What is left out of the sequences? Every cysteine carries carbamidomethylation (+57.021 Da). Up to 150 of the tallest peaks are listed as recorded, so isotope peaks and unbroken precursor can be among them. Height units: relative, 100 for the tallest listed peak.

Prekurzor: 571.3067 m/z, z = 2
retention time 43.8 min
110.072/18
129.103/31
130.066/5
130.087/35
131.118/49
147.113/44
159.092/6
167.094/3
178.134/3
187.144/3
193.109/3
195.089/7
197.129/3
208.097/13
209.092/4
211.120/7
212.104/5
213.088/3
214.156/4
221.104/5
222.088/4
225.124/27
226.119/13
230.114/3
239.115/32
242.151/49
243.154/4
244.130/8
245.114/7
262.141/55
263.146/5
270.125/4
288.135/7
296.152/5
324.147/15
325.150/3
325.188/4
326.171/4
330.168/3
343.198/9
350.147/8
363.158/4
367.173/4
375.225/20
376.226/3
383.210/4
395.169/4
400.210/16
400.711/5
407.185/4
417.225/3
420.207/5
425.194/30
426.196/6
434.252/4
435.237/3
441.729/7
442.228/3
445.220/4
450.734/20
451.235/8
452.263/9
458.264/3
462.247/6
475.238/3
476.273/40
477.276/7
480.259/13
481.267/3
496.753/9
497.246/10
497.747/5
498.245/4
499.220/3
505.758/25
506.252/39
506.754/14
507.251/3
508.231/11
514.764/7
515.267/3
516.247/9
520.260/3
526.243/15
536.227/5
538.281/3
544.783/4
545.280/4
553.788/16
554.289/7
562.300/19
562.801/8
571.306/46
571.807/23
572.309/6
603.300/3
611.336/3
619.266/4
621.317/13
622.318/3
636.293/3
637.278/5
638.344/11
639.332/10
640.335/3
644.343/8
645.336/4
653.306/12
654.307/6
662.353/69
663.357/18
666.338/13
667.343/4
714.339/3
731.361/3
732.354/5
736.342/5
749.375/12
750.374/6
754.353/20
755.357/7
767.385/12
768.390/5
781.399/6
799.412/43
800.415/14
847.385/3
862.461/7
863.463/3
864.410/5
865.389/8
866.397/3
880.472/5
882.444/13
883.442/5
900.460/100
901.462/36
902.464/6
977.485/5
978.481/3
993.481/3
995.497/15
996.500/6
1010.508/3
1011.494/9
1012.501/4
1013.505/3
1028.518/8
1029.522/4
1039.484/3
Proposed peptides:
* LQTHWTLDK (0.99)
Mods: none; Calculated mass: 1140.5928 Da; Explained intensity: 78%; Measured neutral mass: 1140.599 Da; Order not shown by the fragments: none
Assigned peaks: 900.460 y7; 662.353 y5; 262.141 y2; 242.151 b2; 571.306 p²⁺; 147.113 y1; 799.412 y6; 476.273 y4; 506.252 y8-NH3²⁺; 901.462 y7+i; 130.087 y1-NH3; 239.115 int TH; 129.103 y1-H2O; 425.194 int THW; 225.124 b2-NH3; 505.758 y8-H2O²⁺; 571.807 p²⁺+i; 450.734 y7²⁺; 375.225 y3; 562.300 p-H2O²⁺; 663.357 y5+i; 110.072 imm(H); 400.210 y6²⁺; 324.147 int HW; 526.243 int THWT; 995.497 b8; 800.415 y6+i; 506.754 y8-NH3²⁺+i; 480.259 b4; 666.338 b5; 882.444 y7-H2O; 749.375 b6-H2O; 767.385 b6; 638.344 a5; 452.263 a4; 1011.494 y8-NH3; 516.247 int WTLD; 343.198 b3; 562.801 p-H2O²⁺+i; 644.343 y5-H2O; 1028.518 y8; 451.235 y7²⁺+i; 244.130 y2-H2O; 441.729 y7-H2O²⁺; 862.461 b7-H2O; 477.276 y4+i; 211.120 int TH-CO; 245.114 y2-NH3; 288.135 int WT; 514.764 y8²⁺; 750.374 b6-H2O+i; 426.196 int THW+i; 159.092 imm(W); 902.464 y7+2i; 996.500 b8+i; 781.399 y6-H2O; 462.247 b4-H2O; 572.309 p²⁺+2i; 263.146 y2+i; 883.442 y7-H2O+i; 977.485 b8-H2O; 296.152 int HW-CO; 400.711 y6²⁺+i; 212.104 int QT-H2O; 880.472 b7; 221.104 int TH-H2O; 768.390 b6+i; 243.154 b2+i; 667.343 b5+i; 407.185 int THW-H2O; 214.156 a2; 325.188 b3-H2O; 270.125 int WT-H2O; 367.173 int QTH; 1012.501 y8-NH3+i; 326.171 b3-NH3; 1029.522 y8+i; 230.114 int QT; 1010.508 y8-H2O; 515.267 y8²⁺+i; 538.281 int HWTL; 442.228 y7-H2O²⁺+i; 458.264 y4-H2O; 863.463 b7-H2O+i; 376.226 y3+i; 978.481 b8-H2O+i; 507.251 y8-NH3²⁺+2i; 330.168 int TLD; 325.150 int HW+i; 481.267 b4+i; 1013.505 y8-NH3+2i

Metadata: The sample was sourced from Homo sapiens. MS2 fragmentation method: HCD.